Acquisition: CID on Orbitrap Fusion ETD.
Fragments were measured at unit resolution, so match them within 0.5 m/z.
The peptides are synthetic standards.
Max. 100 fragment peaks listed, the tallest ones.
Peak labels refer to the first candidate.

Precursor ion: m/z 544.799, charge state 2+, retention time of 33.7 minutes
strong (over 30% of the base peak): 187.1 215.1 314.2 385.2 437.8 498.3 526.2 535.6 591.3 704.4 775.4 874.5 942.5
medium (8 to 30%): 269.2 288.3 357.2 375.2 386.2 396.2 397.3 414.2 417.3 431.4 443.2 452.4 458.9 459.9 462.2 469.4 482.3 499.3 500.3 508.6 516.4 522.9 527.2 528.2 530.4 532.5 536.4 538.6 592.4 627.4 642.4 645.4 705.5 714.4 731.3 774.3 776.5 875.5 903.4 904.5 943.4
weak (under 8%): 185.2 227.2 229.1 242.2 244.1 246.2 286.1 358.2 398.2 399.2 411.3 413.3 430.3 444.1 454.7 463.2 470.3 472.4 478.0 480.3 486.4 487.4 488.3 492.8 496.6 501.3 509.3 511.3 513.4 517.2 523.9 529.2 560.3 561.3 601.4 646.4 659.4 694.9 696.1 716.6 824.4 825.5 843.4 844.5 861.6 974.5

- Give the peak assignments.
  m/z 246.2: y2
m/z 375.2: y3
m/z 462.2: y4
m/z 591.3: y5
m/z 704.4: y6
m/z 775.4: y7
m/z 874.5: y8
m/z 437.8: y8(2+)
m/z 215.1: b2
m/z 314.2: b3
m/z 385.2: b4
m/z 498.3: b5
m/z 627.4: b6
m/z 714.4: b7
m/z 843.4: b8
m/z 942.5: b9
m/z 229.1: y2-NH3
m/z 480.3: b5-H2O
m/z 187.1: a2
m/z 286.1: a3
m/z 357.2: a4 or y3-H2O
m/z 535.6: precursor-H2O(2+)
m/z 386.2: b4 M+1
m/z 463.2: y4 M+1
m/z 499.3: b5 M+1
m/z 592.4: y5 M+1
m/z 705.5: y6 M+1
m/z 776.5: y7 M+1
m/z 875.5: y8 M+1
m/z 943.4: b9 M+1

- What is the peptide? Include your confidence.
  - DVVAIESEVK, 99%

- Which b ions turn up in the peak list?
  b2, b3, b4, b5, b6, b7, b8 and b9.